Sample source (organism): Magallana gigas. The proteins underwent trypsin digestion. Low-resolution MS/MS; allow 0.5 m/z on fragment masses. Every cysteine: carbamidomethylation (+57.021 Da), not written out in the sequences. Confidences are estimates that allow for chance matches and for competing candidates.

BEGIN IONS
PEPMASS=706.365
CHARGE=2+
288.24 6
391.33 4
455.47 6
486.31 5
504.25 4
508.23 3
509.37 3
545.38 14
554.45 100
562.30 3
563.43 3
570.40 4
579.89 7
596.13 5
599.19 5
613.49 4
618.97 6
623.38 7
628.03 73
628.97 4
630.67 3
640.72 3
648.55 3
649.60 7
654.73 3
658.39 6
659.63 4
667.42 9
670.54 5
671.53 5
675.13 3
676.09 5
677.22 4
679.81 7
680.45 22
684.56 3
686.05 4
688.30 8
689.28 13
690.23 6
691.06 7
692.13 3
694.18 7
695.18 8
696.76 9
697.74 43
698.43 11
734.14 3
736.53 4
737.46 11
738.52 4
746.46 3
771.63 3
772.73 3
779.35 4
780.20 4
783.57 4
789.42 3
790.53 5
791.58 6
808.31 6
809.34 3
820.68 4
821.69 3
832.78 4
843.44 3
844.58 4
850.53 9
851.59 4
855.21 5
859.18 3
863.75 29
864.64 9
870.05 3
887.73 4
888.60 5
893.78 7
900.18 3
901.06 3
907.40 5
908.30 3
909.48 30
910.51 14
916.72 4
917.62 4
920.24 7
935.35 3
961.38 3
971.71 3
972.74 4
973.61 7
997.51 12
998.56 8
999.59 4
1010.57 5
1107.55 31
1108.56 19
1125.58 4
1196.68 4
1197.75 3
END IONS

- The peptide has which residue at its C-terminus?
  Lysine, K.

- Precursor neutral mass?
  1410.715 Da, where the mass equals 2 times (m/z − 1.00728).

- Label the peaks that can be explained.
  {"508.23": "y4", "623.38": "y5 +D", "737.46": "y6 +N", "850.53": "y7 +L", "997.51": "y8 +F", "1125.58": "y9 +Q", "1196.68": "y10 +A", "562.30": "b5", "789.42": "b7 +LN", "554.45": "y9-H2O^2", "545.38": "b5-NH3", "658.39": "b6-NH3", "697.74": "precursor-H2O^2", "738.52": "y6+i", "851.59": "y7+i", "998.56": "y8+i", "1197.75": "y10+i"}

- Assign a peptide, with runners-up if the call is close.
  1. TNAQFLNDFITK	firm, 99%